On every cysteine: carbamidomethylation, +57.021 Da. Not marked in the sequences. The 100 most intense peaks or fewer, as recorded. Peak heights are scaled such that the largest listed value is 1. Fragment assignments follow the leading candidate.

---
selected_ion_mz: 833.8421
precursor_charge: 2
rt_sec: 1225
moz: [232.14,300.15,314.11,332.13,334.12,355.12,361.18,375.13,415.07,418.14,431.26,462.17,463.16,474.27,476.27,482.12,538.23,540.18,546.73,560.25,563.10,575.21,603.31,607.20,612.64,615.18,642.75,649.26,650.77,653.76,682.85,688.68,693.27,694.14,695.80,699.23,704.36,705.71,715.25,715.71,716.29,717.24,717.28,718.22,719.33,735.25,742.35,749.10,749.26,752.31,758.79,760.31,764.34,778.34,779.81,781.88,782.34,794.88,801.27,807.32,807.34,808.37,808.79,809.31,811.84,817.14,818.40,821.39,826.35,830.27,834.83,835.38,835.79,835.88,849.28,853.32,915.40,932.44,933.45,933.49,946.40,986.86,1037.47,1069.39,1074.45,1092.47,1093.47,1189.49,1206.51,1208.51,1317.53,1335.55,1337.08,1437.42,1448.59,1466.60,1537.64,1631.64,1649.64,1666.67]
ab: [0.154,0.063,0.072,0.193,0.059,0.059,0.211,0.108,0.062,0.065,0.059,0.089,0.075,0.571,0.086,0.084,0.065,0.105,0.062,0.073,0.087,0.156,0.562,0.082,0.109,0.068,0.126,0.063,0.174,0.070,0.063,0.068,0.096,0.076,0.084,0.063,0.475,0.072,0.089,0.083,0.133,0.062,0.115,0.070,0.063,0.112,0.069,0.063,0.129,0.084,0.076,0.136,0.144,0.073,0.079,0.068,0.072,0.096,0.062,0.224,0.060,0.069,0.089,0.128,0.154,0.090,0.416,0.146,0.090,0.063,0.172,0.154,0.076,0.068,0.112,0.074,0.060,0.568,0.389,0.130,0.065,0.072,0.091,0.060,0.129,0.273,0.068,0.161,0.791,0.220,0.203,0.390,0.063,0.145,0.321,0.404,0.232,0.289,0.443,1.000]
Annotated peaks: 232.14 y2, 300.15 int. IEG, 314.11 b3-H2O, 332.13 b3, 361.18 y3, 375.13 int. MEN, 474.27 y4, 538.23 y9-NH3++, 546.73 y9++, 575.21 b5, 603.31 y5, 704.36 y6, 717.24 b6-H2O, 718.22 b6-NH3, 735.25 b6, 760.31 y13-H2O++, 818.40 y7, 849.28 b7, 932.44 y8, 933.45 y8 isotope, 1074.45 y9-H2O, 1092.47 y9, 1093.47 y9 isotope, 1189.49 y10-NH3, 1206.51 y10, 1317.53 y11-H2O, 1335.55 y11, 1448.59 y12-H2O, 1466.60 y12, 1537.64 y13, 1666.67 precursor
Best match: EAMENCNNTEIEGR - 0.99
Elemental formula: C63H103N21O28S2
Precursor error: -1.6 ppm
Intensity explained: 55%
Bonds covered: 12 of 13
Protein: Nucleolin (LOC113049607, A0A6P6K7N6)

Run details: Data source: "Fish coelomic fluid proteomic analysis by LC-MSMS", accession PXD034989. Cleavage enzyme: trypsin. Spectra from timsTOF Pro.